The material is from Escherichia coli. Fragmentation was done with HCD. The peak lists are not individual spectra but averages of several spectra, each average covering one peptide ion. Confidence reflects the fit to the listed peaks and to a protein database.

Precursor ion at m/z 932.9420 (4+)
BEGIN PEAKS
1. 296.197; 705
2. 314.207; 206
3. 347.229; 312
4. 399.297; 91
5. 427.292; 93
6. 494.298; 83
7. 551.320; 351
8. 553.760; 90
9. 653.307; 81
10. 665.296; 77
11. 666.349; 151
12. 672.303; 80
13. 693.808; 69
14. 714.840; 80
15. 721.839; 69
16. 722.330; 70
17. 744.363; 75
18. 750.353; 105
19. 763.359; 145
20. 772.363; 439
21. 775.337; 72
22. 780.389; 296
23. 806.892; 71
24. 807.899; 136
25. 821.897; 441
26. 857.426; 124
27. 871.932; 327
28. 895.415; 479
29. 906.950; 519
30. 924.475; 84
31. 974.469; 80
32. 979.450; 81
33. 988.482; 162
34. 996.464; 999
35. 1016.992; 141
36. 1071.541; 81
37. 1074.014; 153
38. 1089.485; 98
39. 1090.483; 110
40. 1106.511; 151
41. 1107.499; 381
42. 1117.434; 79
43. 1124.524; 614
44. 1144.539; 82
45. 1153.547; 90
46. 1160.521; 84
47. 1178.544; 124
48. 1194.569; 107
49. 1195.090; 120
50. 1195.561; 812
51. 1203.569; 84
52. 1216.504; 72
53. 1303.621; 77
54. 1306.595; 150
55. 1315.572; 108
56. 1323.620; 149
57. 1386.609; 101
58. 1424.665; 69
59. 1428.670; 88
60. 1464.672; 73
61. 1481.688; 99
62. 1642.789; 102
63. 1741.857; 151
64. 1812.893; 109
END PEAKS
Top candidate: VTLLGDYAHTHGYDVVAYGNTGTQAQTDNDGFLSK
Certainty: 0.99
Modifications: none
Formula: C163H242N44O57
Theoretical neutral mass: 3727.7390 Da
From protein: Vitamin B12 transporter BtuB (btuB, P06129)
Location: 186-220
Order taken from the database: V1-L3, G5-T10, H11-D14, L33-K35
Peak assignments:
b3-H2O	296.197
b3	314.207
y3	347.229
a4	399.297
b4	427.292
y4	494.298
y5	551.320
y10-H2O++	553.760
y12-H2O++	653.307
y6	666.349
y7-NH3	763.359
b14++	772.363
y7	780.389
b15++	821.897
y8	895.415
b17++	906.950
b18++	988.482
y9	996.464
b19++	1016.992
b10	1071.541
b20++	1074.014
y10-H2O	1106.511
y10-NH3	1107.499
y10	1124.524
b22-NH3++	1144.539
y11-NH3	1178.544
b23-H2O++	1194.569
b23-H2O++ M+1	1195.090
y11	1195.561
b23++	1203.569
y12-NH3	1306.595
y12	1323.620
y13	1424.665
y14-NH3	1464.672
y14	1481.688
b15	1642.789
b16	1741.857
b17	1812.893